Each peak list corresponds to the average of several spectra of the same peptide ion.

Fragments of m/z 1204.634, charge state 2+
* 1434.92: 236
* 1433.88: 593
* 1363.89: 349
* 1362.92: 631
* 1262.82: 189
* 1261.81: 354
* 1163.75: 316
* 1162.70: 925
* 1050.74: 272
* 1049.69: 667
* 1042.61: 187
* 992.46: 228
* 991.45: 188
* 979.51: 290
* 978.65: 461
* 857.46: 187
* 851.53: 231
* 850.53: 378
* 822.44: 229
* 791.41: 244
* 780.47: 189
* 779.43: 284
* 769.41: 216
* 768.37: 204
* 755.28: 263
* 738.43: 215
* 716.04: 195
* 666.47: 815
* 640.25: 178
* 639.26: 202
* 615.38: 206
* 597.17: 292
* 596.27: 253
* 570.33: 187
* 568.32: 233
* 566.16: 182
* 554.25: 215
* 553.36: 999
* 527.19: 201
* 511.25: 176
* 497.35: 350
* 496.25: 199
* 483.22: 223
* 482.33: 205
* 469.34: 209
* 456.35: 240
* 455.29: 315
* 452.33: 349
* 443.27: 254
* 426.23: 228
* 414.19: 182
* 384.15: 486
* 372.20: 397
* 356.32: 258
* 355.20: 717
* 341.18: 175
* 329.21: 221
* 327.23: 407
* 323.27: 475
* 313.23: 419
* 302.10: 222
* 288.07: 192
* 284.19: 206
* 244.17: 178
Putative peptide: ANDAAGDGTTTATVLAQAIITEGL(+6)K, high
Formula: C95[13C]6H172N28O39 | Matched intensity: 61% | Protein match: Chaperonin GroEL (groEL, P0A6F5) | Location: 81-105 | Species: Escherichia coli | Residues the ladder does not order: A1-A4, G6-D7, G8-T11, G23-K25
Peak labels:
* 1434.92: 236 <y14 iso1>
* 1433.88: 593 <y14>
* 1363.89: 349 <y13 iso1>
* 1362.92: 631 <y13>
* 1262.82: 189 <y12 iso1>
* 1261.81: 354 <y12>
* 1163.75: 316 <y11 iso1>
* 1162.70: 925 <y11>
* 1050.74: 272 <y10 iso1>
* 1049.69: 667 <y10>
* 1042.61: 187 <?>
* 992.46: 228 <?>
* 991.45: 188 <?>
* 979.51: 290 <y9 iso1>
* 978.65: 461 <y9>
* 857.46: 187 <b10-NH3>
* 851.53: 231 <y8 iso1>
* 850.53: 378 <y8>
* 822.44: 229 <?>
* 791.41: 244 <?>
* 780.47: 189 <?>
* 779.43: 284 <y7>
* 769.41: 216 <?>
* 768.37: 204 <?>
* 755.28: 263 <b9-H2O>
* 738.43: 215 <?>
* 716.04: 195 <?>
* 666.47: 815 <y6>
* 640.25: 178 <?>
* 639.26: 202 <?>
* 615.38: 206 <b7>
* 597.17: 292 <b7-H2O>
* 596.27: 253 <?>
* 570.33: 187 <?>
* 568.32: 233 <?>
* 566.16: 182 <?>
* 554.25: 215 <y5 iso1>
* 553.36: 999 <y5>
* 527.19: 201 <?>
* 511.25: 176 <?>
* 497.35: 350 <?>
* 496.25: 199 <?>
* 483.22: 223 <b6-NH3>
* 482.33: 205 <b6-H2O>
* 469.34: 209 <?>
* 456.35: 240 <?>
* 455.29: 315 <?>
* 452.33: 349 <y4>
* 443.27: 254 <b5>
* 426.23: 228 <b5-NH3>
* 414.19: 182 <?>
* 384.15: 486 <?>
* 372.20: 397 <b4>
* 356.32: 258 <?>
* 355.20: 717 <b4-NH3>
* 341.18: 175 <?>
* 329.21: 221 <?>
* 327.23: 407 <?>
* 323.27: 475 <y3>
* 313.23: 419 <?>
* 302.10: 222 <?>
* 288.07: 192 <?>
* 284.19: 206 <b3-NH3>
* 244.17: 178 <?>

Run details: Derived from Escherichia coli. Frag. method: HCD. The fragment scans are low resolution (about ±0.5 m/z).